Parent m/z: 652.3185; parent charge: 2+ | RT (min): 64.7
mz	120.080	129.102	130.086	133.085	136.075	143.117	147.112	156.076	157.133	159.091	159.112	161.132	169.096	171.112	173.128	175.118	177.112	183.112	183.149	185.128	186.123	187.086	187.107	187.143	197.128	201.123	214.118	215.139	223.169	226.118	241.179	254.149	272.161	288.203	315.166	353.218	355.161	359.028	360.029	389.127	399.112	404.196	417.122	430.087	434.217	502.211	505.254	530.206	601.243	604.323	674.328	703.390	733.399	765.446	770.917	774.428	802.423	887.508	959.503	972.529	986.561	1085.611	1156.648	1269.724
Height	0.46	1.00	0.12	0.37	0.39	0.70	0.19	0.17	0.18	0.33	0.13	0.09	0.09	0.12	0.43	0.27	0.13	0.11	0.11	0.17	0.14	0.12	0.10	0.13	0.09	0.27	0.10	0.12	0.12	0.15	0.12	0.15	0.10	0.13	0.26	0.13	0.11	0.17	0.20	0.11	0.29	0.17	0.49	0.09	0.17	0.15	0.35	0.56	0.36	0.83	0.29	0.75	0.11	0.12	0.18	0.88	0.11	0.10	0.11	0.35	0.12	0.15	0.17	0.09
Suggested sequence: C[+39.9949]SWLAVVAMQR (likely, 70%)
Fragment ions: 159.091 (imm. W), 175.118 (y1), 389.127 (a3), 399.112 (b3-H2O), 417.122 (b3), 434.217 (y3), 502.211 (a4), 505.254 (y4), 530.206 (b4), 601.243 (b5), 604.323 (y5), 703.390 (y6), 774.428 (y7), 887.508 (y8)

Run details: Sample organism: Drosophila melanogaster. Recorded for this sample: material: ovary; genotype: transgenic Zucchini-TurboID; treatment: bait: Zucchini-TurboID; extract: streptavidin-enriched biotinylated peptides. Peptides were produced with trypsin as the protease. How were the spectra acquired? On Orbitrap Eclipse, using HCD.